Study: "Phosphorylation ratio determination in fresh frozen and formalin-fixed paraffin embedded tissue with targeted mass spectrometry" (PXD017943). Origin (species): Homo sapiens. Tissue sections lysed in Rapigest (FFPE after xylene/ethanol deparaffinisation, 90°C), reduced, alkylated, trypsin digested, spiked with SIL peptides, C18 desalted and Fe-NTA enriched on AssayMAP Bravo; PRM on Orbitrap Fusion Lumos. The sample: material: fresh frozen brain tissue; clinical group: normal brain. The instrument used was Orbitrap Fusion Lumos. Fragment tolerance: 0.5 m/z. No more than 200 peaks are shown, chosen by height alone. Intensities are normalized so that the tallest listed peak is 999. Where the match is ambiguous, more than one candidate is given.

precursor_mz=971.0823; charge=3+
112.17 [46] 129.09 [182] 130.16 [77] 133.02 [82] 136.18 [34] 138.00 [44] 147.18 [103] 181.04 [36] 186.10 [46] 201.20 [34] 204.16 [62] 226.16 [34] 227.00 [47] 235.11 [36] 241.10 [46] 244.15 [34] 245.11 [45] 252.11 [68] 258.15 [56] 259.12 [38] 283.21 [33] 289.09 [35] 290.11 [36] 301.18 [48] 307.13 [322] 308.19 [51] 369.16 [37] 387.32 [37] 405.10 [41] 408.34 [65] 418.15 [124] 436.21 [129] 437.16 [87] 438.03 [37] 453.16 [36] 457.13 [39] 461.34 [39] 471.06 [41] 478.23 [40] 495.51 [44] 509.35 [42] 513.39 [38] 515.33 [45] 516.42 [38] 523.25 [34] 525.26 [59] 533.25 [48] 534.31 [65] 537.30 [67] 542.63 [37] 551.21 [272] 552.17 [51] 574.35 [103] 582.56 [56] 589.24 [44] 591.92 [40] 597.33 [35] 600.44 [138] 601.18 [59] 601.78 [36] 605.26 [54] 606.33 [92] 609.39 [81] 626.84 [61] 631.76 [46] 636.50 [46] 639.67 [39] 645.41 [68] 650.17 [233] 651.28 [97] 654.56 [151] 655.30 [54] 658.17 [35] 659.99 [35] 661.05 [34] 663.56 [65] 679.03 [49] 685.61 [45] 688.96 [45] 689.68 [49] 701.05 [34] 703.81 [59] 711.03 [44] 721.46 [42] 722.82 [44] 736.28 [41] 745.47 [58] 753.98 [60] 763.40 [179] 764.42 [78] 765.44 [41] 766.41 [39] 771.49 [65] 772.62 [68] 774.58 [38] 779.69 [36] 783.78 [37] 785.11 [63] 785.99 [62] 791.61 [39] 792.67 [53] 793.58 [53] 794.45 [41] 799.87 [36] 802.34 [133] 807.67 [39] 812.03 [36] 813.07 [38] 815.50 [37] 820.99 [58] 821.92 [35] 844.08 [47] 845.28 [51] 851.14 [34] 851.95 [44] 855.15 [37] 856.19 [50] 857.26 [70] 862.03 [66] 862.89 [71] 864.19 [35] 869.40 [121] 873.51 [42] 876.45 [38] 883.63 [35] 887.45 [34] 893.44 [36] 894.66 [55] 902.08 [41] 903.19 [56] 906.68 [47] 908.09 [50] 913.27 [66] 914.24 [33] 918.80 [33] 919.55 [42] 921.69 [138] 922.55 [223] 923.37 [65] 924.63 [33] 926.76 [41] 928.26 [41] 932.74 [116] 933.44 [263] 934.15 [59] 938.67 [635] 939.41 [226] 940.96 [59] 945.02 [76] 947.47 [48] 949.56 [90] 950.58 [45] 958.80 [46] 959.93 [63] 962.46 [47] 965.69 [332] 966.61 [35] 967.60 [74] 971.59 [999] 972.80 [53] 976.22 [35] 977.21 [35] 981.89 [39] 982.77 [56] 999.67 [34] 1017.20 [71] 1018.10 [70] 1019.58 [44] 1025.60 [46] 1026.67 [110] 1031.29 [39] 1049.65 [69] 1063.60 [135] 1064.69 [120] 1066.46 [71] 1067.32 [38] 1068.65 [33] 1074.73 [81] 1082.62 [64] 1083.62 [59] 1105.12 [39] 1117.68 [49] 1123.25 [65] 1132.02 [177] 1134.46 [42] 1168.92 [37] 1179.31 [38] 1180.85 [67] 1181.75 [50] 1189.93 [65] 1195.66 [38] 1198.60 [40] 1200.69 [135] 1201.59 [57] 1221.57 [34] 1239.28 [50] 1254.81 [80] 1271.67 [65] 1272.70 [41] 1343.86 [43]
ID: NHRESNS(ph)NQC(cam)VYAAHNSVIVDEC(cam)K (prob. 0.65); alternatively NHRES(ph)NSNQC(cam)VYAAHNSVIVDEC(cam)K (prob. 0.35)
Same sequence; the site is what is uncertain.
Protein: Excitatory amino acid transporter 2 (SLC1A2, P43004)
Organism: Homo sapiens
Annotation, taking the likeliest candidate: y1 at 147.18 | y2 at 307.13 | y3 at 436.21 | y4 at 551.21 | y5 at 650.17 | y6 at 763.40 | y8 at 949.56 | y9 at 1063.60 | y10 at 1200.69 | y11 at 1271.67 | b2 at 252.11 | b3 at 408.34 | b4 at 537.30 | b9²⁺ at 574.35 | b11²⁺ at 703.81 | b13²⁺ at 820.99 | b23³⁺ at 922.55 | y1-H2O at 129.09 | y4-H2O at 533.25 | b5-H2O at 606.33 | b9-H3PO4²⁺ at 525.26 | b10-H3PO4²⁺ at 605.26 | b19-H3PO4²⁺ at 1082.62 | precursor-H3PO4³⁺ at 938.67 | Y immonium at 136.18 | y4 M+1 at 552.17 | y5 M+1 at 651.28 | y6 M+1 at 764.42 | y8 M+1 at 950.58 | y10 M+1 at 1201.59 | y11 M+1 at 1272.70